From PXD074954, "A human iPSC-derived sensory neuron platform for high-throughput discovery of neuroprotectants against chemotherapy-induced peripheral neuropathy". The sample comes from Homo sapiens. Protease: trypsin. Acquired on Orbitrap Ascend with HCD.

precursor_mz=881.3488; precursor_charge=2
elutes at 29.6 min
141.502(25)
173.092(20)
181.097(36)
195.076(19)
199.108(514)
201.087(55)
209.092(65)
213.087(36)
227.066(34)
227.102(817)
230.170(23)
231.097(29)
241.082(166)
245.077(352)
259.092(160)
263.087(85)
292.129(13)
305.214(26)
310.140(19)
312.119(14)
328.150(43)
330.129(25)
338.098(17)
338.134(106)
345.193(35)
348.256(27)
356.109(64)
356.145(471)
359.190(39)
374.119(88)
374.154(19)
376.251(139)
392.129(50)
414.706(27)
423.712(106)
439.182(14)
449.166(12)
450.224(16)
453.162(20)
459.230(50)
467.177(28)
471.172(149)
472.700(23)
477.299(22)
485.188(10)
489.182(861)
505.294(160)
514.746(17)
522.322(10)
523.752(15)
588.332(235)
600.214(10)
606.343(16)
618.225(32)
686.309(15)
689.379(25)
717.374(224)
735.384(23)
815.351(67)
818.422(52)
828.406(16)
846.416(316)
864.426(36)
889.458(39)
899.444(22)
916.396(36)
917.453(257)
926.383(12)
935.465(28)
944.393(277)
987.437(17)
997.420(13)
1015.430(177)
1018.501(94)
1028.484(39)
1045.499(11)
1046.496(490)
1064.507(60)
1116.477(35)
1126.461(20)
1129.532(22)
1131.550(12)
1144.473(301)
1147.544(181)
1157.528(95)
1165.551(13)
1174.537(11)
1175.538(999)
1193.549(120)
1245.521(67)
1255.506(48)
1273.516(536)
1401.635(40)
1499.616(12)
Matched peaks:
y2: 263.087
y3: 392.129
y4: 489.182
y5: 618.225
b1: 376.251
b2: 505.294
b3: 686.309
b4: 815.351
b5: 944.393
b6: 1015.430
b7: 1144.473
b8: 1273.516
b10: 1499.616
y2-H2O: 245.077
y3-H2O: 374.119
y4-H2O: 471.172
y5-H2O: 600.214
b3-H3PO4: 588.332
b4-H3PO4: 717.374
b5-H3PO4: 846.416
b5-H2O: 926.383
b6-H3PO4: 917.453
b6-H2O: 997.420
b7-H3PO4: 1046.496
b7-H2O: 1126.461
b8-H3PO4: 1175.538
b8-H2O: 1255.506
b10-H3PO4: 1401.635
a1: 348.256
a2: 477.299
a5: 916.396
a6: 987.437
a7: 1116.477
a8: 1245.521
internal EA-CO: 173.092
internal EP-CO: 199.108
internal EA: 201.087
internal EP-H2O: 209.092
internal EP: 227.102
internal EE-CO: 231.097
internal EE-H2O: 241.082
internal EE: 259.092
internal EEA-H2O: 312.119
internal EEA: 330.129
internal EEP-H2O: 338.134
internal EEP: 356.145
internal EEPE: 485.188
intact tag: 305.214
What it could be: {"(+304.21)-AET(+79.97)EEAEEPEED": "99%"}
Elemental formula: C62[13C]7H106N13[15N]2O36P | Calculated monoisotopic mass: 1760.6838 Da | Error: -0.4 ppm | Explained intensity: 84% | Cleavages seen: 10 of 11 | Organism: Homo sapiens